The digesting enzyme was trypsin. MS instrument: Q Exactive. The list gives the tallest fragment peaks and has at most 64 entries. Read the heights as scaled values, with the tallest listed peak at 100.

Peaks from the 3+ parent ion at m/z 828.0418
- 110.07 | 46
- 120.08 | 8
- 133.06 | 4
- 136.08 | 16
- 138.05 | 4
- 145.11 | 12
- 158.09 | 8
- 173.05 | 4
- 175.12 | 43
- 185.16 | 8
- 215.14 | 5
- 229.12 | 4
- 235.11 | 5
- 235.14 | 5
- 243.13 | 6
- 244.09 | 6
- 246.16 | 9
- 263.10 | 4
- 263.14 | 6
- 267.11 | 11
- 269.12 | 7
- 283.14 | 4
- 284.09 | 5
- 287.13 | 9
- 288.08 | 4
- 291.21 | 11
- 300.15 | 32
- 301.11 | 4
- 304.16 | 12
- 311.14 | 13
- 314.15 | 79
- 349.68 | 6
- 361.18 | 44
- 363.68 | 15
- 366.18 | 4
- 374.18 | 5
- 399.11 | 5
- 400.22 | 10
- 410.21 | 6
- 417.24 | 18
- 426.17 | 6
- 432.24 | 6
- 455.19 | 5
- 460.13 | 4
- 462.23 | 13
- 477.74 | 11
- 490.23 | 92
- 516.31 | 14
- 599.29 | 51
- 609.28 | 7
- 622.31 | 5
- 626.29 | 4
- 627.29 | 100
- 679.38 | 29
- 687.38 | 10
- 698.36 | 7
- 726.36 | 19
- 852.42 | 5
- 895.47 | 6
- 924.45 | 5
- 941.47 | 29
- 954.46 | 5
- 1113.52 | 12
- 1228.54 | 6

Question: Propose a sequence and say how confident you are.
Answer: (itraq4)-TDEHVIDQGDDGDN(deam)FYVIER
Est. probability: 0.85
Other candidates: another sequence or form, probability 0.15

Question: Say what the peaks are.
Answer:
b4	627.29
b3	490.23
b4²⁺	314.15
a4	599.29
immonium H	110.07
b2	361.18
y1	175.12
y7	941.47
y5	679.38
b5	726.36
y3	417.24
immonium Y	136.08
b5²⁺	363.68
y4	516.31
int FY	311.14
a3	462.23
tag ion	145.11
y9	1113.52
y2	304.16
int EH	267.11
b7²⁺	477.74
y3-NH3	400.22
b1	246.16
y2-NH3	287.13
y1-NH3	158.09
immonium F	120.08
b4-H2O	609.28
a5	698.36
int FYV	410.21
int DQ	244.09
y10	1228.54
int N(deam)FY	426.17
int IE	243.13
int YV	263.14
int N(deam)F-CO	235.11
int YV-CO	235.14
int IE-CO	215.14
y7-NH3	924.45
b7	954.46
int GDD	288.08
int EHV	366.18
int FY-CO	283.14
int ID	229.12
int DQG	301.11
int GD	173.05
int N(deam)F	263.10

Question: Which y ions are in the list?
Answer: y1, y2, y3, y4, y5, y7, y9 and y10.

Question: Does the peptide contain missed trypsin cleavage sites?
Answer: There are none.

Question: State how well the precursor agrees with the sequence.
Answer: Referenced to the computed m/z of 828.0424, the error is -0.7 ppm.